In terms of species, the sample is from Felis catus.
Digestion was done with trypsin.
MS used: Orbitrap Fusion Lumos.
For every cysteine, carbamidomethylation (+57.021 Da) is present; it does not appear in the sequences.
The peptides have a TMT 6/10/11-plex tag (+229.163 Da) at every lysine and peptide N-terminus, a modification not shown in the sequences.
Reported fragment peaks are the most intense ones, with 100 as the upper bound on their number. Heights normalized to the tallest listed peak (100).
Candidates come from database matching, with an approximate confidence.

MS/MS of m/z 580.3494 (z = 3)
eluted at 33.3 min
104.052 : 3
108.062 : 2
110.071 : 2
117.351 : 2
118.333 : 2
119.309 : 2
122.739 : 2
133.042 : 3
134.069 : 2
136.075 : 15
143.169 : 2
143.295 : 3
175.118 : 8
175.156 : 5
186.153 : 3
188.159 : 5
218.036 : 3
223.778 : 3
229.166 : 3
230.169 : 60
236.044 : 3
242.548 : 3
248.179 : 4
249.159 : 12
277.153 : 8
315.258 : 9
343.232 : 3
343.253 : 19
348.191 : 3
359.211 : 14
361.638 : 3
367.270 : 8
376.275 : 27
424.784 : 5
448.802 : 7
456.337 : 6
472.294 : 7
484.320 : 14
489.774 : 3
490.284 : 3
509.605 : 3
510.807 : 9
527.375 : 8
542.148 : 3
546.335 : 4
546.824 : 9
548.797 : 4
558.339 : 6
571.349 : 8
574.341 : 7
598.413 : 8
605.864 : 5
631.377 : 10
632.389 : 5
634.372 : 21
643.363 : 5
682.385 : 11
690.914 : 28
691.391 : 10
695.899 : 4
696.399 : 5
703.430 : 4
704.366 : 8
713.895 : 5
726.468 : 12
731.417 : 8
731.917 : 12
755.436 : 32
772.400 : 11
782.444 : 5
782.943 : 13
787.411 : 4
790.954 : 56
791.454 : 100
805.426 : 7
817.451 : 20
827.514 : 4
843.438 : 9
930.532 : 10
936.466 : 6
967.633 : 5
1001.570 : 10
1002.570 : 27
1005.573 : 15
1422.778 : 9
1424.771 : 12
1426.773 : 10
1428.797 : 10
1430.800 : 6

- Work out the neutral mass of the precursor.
  M = (m/z − 1.00728) × 3 = 1738.026 Da.

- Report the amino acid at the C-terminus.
  Lysine, symbol K.

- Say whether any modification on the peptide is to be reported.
  No modification to report.

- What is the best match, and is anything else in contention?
  ELGNEAYKK
How sure: almost certain, 99%

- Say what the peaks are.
  - imm(Y), 136.075
- tag ion, 230.169
- b1, 359.211
- y2++, 367.270
- y1, 376.275
- y3++, 448.802
- b2, 472.294
- y4++, 484.320
- precursor-H2O+++, 574.341
- y6++, 605.864
- y7++, 634.372
- b4, 643.363
- b8++, 682.385
- y8++, 690.914
- b5, 772.400
- b6, 843.438
- y4, 967.633